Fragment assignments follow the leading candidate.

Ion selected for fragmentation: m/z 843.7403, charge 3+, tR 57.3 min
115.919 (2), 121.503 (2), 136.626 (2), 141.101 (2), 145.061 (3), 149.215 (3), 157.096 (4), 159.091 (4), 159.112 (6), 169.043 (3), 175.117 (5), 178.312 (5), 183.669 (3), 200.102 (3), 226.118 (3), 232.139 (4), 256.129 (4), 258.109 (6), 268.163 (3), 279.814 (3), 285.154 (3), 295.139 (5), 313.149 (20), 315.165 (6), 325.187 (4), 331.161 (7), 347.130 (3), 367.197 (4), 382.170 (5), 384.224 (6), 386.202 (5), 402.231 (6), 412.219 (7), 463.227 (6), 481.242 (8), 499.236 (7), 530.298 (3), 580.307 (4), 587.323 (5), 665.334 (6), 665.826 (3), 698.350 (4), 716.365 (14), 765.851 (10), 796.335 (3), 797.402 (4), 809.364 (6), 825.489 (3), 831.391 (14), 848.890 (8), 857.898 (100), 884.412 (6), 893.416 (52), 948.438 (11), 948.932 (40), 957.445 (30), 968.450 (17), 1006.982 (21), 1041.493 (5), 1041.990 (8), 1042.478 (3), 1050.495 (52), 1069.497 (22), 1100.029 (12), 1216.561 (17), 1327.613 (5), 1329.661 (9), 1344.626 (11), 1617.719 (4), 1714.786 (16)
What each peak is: {"y1 +R": 175.117, "y2 +G": 232.139, "y5 +AQV": 530.298, "y6 +G": 587.323, "y7 +E": 716.365, "y8 +D": 831.391, "y9 +H": 968.450, "y10 +T": 1069.497, "y11 +F": 1216.561, "y12 +Q": 1344.626, "y13++ +W": 765.851, "y14 +S": 1617.719, "y14++": 809.364, "y15 +P": 1714.786, "y15++": 857.898, "y16++ +A": 893.416, "y17++ +Q": 957.445, "y18++ +V": 1006.982, "y19++ +S": 1050.495, "y20++ +V": 1100.029, "b2 +VG": 157.096, "b4 +SS": 331.161, "y7-H2O": 698.350, "y12-NH3": 1327.613, "y15-H2O++": 848.890, "y16-H2O++": 884.412, "y17-H2O++": 948.438, "y17-NH3++": 948.932, "y19-H2O++": 1041.493, "y19-NH3++": 1041.990, "b3-H2O": 226.118, "b4-H2O": 313.149, "b5-H2O": 412.219, "b9-H2O": 797.402, "GS internal": 145.061, "QA internal": 200.102, "APS internal": 256.129, "EGA internal": 258.109, "QVG internal": 285.154, "SVQ internal": 315.165, "SVQA internal": 386.202, "Imm-W": 159.091}
Putative peptide: VGSSVSVQAPSWQFTHDEGAQVGR
Match probability: 99%
Formula: C109H165N33O37 | Error: -2.1 ppm | Bonds covered: 19 of 23 | Taxon: Rhodotorula toruloides | Precursor neutral mass: 2528.199 Da

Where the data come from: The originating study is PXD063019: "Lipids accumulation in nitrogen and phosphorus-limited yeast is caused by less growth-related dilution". Organisms in this study: Yarrowia lipolytica and Rhodotorula toruloides. Recorded for this sample: strain: IFO0880; material: cells; method: label-free data-dependent acquisition, Orbitrap Fusion Lumos. The proteins were cleaved with trypsin. Precursors were fragmented using HCD.